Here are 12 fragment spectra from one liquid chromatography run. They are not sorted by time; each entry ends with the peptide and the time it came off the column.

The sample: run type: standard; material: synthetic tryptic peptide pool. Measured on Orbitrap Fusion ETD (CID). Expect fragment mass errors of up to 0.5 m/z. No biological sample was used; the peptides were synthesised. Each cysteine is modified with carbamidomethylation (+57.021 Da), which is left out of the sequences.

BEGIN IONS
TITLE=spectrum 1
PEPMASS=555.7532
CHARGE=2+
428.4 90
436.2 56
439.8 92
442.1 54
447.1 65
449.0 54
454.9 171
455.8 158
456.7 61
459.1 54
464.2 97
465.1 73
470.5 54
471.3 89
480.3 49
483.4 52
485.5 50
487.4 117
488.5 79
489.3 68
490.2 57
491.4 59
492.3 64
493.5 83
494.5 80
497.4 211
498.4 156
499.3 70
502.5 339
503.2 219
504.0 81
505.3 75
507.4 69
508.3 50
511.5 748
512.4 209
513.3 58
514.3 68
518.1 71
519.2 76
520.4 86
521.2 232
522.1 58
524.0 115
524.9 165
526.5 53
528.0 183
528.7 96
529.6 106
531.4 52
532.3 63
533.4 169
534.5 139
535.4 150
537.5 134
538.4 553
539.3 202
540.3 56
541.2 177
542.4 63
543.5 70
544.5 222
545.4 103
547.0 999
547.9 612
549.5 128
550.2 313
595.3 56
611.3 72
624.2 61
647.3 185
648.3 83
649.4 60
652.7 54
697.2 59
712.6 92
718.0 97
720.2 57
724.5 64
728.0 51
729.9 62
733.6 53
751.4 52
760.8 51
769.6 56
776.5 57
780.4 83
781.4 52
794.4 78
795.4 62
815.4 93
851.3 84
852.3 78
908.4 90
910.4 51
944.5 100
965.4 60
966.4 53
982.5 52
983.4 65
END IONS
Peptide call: SDNFCRAGLA, 99%
Peaks accounted for:
436.2  a4
447.1  b4-NH3
454.9  y8++ or b8++
464.2  b4
487.4  y5
511.5  b9++
547.0  p-H2O++
624.2  b5
647.3  y6
648.3  y6 13C
780.4  b6
781.4  b6 13C
794.4  y7
851.3  b7
908.4  y8 or b8
Eluted at 25.7 min

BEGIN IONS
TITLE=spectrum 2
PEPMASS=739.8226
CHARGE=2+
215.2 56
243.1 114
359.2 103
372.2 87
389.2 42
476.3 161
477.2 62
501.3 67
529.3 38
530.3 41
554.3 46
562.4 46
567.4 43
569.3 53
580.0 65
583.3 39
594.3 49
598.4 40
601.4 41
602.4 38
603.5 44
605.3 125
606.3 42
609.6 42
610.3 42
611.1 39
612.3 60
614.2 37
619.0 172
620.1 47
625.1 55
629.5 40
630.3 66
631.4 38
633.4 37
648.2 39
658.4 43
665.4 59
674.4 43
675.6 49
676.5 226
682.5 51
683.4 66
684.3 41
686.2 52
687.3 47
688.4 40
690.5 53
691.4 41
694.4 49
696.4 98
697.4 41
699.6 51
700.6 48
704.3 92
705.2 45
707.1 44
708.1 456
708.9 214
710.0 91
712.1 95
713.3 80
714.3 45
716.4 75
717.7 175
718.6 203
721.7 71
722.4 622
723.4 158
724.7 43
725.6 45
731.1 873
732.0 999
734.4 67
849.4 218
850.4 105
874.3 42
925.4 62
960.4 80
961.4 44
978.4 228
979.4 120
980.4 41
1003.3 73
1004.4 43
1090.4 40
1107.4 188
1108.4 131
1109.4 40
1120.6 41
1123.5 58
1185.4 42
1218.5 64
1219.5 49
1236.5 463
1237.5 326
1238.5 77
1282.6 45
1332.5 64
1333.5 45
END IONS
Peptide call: LEEEEDEESLEK, 99%
Peaks accounted for:
215.2  a2
243.1  b2
372.2  b3
389.2  y3
476.3  y4
477.2  y4 13C
501.3  b4
605.3  y5
606.3  y5 13C
612.3  b5-H2O
619.0  y10++
630.3  b5
716.4  y6-H2O
731.1  p-H2O++
734.4  y6
849.4  y7
850.4  y7 13C
874.3  b7
960.4  y8-H2O
978.4  y8
979.4  y8 13C
1003.3  b8
1004.4  b8 13C
1107.4  y9
1108.4  y9 13C
1185.4  b10-H2O
1218.5  y10-H2O
1236.5  y10
1237.5  y10 13C
1332.5  b11
1333.5  b11 13C
Eluted at 23.9 min

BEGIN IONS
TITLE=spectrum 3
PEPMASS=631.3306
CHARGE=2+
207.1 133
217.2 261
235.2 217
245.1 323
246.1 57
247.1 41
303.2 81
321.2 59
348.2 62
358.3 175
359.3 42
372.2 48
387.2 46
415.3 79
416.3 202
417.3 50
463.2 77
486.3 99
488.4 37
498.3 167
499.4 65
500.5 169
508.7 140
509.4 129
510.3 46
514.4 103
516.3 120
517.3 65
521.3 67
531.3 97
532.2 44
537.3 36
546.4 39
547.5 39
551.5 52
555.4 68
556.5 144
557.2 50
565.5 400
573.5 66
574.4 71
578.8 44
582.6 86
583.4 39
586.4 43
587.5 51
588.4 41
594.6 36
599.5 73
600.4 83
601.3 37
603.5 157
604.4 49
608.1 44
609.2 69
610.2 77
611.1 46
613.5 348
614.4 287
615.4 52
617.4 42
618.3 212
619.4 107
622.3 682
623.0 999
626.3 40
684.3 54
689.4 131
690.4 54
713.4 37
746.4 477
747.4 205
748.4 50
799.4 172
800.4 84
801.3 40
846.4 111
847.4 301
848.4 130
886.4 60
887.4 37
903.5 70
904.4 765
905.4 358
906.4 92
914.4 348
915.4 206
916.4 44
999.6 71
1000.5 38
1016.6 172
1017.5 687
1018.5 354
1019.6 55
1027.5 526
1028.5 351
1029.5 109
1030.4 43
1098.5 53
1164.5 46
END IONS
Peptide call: PFLGTGASDLAGR, 99%
Peaks accounted for:
217.2  a2
245.1  b2
303.2  y3
358.3  b3
359.3  b3 13C
387.2  a4
415.3  b4
416.3  y4
417.3  y4 13C
488.4  a5
498.3  b5-H2O
499.4  b5-H2O 13C
500.5  y11-H2O++
509.4  y11++
516.3  b5
531.3  y5
532.2  y5 13C
555.4  b6-H2O
618.3  y6
619.4  y6 13C
622.3  p-H2O++
626.3  b7-H2O
689.4  y7
690.4  y7 13C
713.4  b8-H2O
746.4  y8
747.4  y8 13C
846.4  b9
847.4  y9
848.4  y9 13C
886.4  y10-H2O
904.4  y10
905.4  y10 13C
999.6  y11-H2O
1017.5  y11
1018.5  y11 13C
1164.5  y12
Eluted at 33.9 min

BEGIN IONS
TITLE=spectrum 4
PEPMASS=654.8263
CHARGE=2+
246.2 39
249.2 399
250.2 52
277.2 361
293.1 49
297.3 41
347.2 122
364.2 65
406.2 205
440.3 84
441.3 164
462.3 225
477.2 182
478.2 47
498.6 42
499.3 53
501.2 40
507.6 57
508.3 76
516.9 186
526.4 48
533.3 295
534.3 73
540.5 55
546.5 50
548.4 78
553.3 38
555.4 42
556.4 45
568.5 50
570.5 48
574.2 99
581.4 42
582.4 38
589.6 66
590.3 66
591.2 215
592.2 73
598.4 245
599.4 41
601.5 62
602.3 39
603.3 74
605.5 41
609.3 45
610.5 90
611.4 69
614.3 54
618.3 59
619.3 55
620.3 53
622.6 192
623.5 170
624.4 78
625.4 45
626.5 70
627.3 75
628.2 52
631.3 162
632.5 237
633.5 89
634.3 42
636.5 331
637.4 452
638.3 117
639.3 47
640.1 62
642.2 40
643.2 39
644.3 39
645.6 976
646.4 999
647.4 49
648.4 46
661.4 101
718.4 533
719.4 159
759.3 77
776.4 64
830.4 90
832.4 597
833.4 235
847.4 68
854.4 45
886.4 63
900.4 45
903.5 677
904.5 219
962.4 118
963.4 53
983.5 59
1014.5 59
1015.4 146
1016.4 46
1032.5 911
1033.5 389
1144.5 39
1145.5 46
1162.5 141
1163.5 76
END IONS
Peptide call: LYEANGQADTVK, 99%
Peaks accounted for:
246.2  y2
249.2  a2
277.2  b2
347.2  y3
406.2  b3
462.3  y4
477.2  b4
478.2  b4 13C
516.9  y10++
533.3  y5
534.3  y5 13C
574.2  b5-NH3
591.2  b5
592.2  b5 13C
598.4  y11++
631.3  b6-NH3
645.6  p-H2O++
661.4  y6
718.4  y7
719.4  y7 13C
759.3  b7-NH3
776.4  b7
830.4  b8-NH3
832.4  y8
833.4  y8 13C
847.4  b8
886.4  y9-NH3
903.5  y9
904.5  y9 13C
962.4  b9
963.4  b9 13C
1014.5  y10-H2O
1015.4  y10-NH3
1016.4  y10-NH3 13C
1032.5  y10
1033.5  y10 13C
1144.5  b11-H2O
1145.5  b11-NH3
1162.5  b11
1163.5  b11 13C
Eluted at 19.2 min

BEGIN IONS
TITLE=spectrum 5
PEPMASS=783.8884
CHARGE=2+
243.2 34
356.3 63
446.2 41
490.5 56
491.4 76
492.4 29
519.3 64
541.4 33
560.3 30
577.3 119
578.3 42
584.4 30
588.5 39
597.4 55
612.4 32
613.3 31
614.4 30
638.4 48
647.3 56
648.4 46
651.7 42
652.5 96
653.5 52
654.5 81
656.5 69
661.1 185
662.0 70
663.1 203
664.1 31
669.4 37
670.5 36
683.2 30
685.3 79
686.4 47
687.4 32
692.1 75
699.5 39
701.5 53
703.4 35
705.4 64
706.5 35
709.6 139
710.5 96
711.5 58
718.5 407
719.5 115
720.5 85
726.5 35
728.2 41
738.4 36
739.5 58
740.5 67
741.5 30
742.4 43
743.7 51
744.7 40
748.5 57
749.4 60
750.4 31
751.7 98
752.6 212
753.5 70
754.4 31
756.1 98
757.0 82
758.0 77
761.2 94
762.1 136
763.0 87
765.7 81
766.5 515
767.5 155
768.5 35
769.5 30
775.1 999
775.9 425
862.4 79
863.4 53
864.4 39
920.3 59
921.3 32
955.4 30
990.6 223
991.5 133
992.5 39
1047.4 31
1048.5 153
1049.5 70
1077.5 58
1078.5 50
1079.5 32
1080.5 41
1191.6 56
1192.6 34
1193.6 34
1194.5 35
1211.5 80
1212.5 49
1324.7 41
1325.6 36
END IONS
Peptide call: LELYKNTQSNEDL, 99%
Peaks accounted for:
243.2  b2
356.3  b3
491.4  a4
519.3  b4
560.3  y5-NH3
577.3  y5
578.3  y5 13C
647.3  b5
661.1  b11++
663.1  y11++
705.4  y6
706.5  y6 13C
718.5  b12++ or y12-H2O++
761.2  b6
775.1  p-H2O++
862.4  b7
863.4  b7 13C
920.3  y8
921.3  y8 13C
990.6  b8
991.5  b8 13C
1048.5  y9
1049.5  y9 13C
1077.5  b9
1078.5  b9 13C
1191.6  b10
1192.6  b10 13C
1193.6  y10-H2O
1211.5  y10
1212.5  y10 13C
1324.7  y11
1325.6  y11 13C
Eluted at 32.0 min

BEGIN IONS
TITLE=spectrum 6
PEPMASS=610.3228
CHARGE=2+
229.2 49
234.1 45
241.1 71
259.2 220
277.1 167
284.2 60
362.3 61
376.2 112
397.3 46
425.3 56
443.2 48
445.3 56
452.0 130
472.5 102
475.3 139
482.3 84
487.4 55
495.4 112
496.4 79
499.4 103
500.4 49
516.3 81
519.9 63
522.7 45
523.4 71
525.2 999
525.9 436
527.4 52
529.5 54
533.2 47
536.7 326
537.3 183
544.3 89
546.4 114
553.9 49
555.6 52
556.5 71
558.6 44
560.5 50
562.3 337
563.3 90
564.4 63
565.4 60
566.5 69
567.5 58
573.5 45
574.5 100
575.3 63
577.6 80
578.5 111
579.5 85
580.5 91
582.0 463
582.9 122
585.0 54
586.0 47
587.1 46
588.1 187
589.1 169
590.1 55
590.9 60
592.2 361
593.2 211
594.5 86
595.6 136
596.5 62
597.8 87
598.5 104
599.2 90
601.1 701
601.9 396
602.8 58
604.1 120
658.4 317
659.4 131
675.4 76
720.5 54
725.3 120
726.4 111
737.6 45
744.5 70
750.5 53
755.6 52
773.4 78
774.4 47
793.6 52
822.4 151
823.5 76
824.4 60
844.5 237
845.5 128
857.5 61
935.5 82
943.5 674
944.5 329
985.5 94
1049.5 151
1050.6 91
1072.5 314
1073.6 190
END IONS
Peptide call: GLPKVYWVEE, 99%
Peaks accounted for:
277.1  y2
376.2  y3
495.4  b5
525.2  y8++
536.7  b9++
562.3  y4
563.3  y4 13C
582.0  y9++
601.1  p-H2O++
658.4  b6
659.4  b6 13C
725.3  y5
844.5  b7
845.5  b7 13C
935.5  y7-NH3
943.5  b8
944.5  b8 13C
1049.5  y8
1050.6  y8 13C
1072.5  b9
1073.6  b9 13C
Eluted at 41.6 min

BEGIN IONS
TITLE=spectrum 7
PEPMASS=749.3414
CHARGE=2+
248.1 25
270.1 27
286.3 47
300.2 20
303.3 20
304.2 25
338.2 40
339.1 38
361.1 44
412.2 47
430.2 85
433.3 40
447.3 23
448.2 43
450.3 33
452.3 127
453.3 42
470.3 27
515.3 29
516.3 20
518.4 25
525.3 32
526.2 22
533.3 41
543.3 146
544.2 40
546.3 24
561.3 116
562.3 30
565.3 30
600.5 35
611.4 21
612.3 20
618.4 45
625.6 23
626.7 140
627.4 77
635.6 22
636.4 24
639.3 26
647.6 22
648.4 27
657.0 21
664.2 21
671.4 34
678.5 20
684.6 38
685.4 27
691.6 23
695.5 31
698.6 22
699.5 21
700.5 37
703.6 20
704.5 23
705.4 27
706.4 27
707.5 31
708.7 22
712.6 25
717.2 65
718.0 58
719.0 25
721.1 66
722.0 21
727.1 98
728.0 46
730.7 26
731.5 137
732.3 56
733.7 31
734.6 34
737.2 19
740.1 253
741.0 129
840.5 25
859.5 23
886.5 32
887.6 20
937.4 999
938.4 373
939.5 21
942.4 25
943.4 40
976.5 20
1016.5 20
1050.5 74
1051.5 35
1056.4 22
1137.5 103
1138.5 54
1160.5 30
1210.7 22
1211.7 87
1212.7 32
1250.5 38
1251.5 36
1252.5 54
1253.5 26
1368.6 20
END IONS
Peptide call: SCLSLPSNWDYR, 99%
Peaks accounted for:
248.1  b2
338.2  y2
361.1  b3
430.2  b4-H2O
448.2  b4
533.3  a5
543.3  b5-H2O
544.2  b5-H2O 13C
561.3  b5
562.3  b5 13C
639.3  y4
740.1  p-H2O++
840.5  y6
859.5  b8
937.4  y7
938.4  y7 13C
1050.5  y8
1051.5  y8 13C
1137.5  y9
1138.5  y9 13C
1160.5  b10
1250.5  y10
1251.5  y10 13C
Eluted at 40.4 min

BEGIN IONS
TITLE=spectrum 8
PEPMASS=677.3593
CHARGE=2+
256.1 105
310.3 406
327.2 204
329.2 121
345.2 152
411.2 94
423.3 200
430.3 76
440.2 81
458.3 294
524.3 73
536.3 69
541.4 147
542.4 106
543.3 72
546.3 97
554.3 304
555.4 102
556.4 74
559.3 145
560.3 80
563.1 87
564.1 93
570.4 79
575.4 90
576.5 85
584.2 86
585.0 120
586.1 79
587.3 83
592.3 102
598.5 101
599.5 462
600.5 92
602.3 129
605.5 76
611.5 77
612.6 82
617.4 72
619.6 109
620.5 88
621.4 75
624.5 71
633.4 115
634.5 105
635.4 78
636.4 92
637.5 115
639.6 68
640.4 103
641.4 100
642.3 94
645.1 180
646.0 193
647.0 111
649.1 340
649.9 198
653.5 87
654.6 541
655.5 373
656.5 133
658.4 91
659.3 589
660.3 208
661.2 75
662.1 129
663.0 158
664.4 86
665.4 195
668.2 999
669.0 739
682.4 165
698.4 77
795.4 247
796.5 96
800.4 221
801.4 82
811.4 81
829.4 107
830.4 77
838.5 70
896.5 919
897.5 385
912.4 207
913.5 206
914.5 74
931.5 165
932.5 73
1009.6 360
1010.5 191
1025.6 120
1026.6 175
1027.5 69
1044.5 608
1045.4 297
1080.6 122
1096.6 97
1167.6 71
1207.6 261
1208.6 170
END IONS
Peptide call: DASAITLQMLYK, 99%
Peaks accounted for:
256.1  b3-H2O
310.3  y2
327.2  b4-H2O
345.2  b4
423.3  y3
430.3  a5
440.2  b5-H2O
458.3  b5
536.3  y4-H2O
554.3  y4
555.4  y4 13C
559.3  b6
668.2  p-H2O++
682.4  y5
795.4  y6
796.5  y6 13C
800.4  b8
801.4  b8 13C
896.5  y7
897.5  y7 13C
931.5  b9
932.5  b9 13C
1009.6  y8
1010.5  y8 13C
1026.6  b10-H2O
1044.5  b10
1045.4  b10 13C
1080.6  y9
1167.6  y10
1207.6  b11
1208.6  b11 13C
Eluted at 46.0 min

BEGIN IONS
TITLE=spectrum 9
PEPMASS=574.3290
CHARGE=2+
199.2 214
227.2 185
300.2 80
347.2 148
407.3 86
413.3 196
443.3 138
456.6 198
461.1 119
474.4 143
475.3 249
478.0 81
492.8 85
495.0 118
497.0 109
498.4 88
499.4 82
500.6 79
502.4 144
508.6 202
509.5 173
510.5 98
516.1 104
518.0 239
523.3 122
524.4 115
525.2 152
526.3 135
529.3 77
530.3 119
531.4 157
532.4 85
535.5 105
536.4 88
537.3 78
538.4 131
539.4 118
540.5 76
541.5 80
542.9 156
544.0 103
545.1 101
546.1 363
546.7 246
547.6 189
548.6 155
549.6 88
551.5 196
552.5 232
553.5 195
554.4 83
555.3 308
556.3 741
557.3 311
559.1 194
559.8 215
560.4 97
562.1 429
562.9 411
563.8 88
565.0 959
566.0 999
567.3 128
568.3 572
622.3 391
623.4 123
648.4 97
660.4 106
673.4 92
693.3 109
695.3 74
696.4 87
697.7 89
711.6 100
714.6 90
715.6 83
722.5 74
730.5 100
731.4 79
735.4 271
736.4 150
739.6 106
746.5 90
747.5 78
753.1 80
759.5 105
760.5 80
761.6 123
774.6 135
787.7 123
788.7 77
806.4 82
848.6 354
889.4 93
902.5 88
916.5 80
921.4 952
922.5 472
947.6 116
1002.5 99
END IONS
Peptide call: LIGEIFNSVR, 98%
Peaks accounted for:
199.2  a2
227.2  b2
413.3  b4
475.3  y4
565.0  p-H2O++
622.3  y5
623.4  y5 13C
673.4  b6
735.4  y6
736.4  y6 13C
921.4  y8
922.5  y8 13C
Eluted at 42.9 min

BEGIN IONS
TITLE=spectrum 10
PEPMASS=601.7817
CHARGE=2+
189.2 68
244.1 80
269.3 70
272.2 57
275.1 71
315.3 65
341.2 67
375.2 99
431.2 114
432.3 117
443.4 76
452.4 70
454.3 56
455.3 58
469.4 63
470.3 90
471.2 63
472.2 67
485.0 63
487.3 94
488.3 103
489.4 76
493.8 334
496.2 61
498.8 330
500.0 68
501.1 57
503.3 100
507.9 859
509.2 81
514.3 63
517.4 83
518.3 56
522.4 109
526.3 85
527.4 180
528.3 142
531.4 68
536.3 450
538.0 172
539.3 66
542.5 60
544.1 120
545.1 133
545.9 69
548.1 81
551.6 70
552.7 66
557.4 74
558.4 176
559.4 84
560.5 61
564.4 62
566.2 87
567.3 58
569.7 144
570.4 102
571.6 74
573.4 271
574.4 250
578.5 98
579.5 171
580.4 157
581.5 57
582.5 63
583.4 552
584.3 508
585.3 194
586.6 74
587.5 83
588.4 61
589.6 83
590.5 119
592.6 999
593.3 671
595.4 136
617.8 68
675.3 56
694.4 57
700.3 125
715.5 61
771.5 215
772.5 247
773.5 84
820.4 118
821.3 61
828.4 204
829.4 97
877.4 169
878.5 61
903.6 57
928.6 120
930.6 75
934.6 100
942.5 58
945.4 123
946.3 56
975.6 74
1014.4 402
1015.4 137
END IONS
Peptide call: GAEGGRGDAGWGL, 99%
Peaks accounted for:
189.2  y2
315.3  b4
375.2  y3
432.3  y4
503.3  y5
507.9  b11++
536.3  b12++
538.0  y11++
557.4  a7
573.4  y12++
592.6  p-H2O++
675.3  y7
700.3  b8
771.5  b9
828.4  b10
829.4  b10 13C
945.4  y10
946.3  y10 13C
1014.4  b11
1015.4  b11 13C
Eluted at 33.3 min

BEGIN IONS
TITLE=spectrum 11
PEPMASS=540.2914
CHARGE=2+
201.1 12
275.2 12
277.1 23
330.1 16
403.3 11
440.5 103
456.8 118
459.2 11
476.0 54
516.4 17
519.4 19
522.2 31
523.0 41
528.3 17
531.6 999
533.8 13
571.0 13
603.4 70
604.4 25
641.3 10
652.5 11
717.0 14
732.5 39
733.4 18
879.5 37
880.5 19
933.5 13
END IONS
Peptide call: EAFESLQKK, 99%
Peaks accounted for:
201.1  b2
275.2  y2
403.3  y3
440.5  y7++
459.2  b4-H2O
476.0  y8++
531.6  p-H2O++
603.4  y5
604.4  y5 13C
732.5  y6
733.4  y6 13C
879.5  y7
880.5  y7 13C
Eluted at 19.4 min

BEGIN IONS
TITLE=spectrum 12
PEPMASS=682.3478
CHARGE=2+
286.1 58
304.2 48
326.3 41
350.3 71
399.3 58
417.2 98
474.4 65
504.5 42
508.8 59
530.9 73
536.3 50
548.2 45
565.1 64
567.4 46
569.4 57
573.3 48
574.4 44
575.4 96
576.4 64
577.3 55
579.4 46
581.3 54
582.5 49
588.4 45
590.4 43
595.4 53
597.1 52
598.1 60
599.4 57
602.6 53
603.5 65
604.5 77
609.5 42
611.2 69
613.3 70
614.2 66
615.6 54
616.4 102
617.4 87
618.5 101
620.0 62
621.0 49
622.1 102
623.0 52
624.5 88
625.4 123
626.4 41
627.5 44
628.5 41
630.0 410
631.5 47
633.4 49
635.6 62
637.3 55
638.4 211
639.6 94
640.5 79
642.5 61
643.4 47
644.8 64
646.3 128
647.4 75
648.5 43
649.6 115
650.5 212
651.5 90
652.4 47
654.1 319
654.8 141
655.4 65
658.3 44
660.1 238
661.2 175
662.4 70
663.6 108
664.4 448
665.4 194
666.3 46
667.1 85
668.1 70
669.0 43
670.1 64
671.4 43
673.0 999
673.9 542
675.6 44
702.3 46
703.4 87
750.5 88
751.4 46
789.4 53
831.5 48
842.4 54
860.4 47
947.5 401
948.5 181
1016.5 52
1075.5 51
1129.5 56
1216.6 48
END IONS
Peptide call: SSELPFGAARLES, 99%
Peaks accounted for:
286.1  b3-H2O
304.2  b3
417.2  b4
575.4  y5
630.0  b12++ or y12-H2O++
646.3  y6
673.0  p-H2O++
703.4  y7
789.4  b8
842.4  b9-H2O
860.4  b9
947.5  y9
948.5  y9 13C
1016.5  b10
1129.5  b11
Eluted at 39.1 min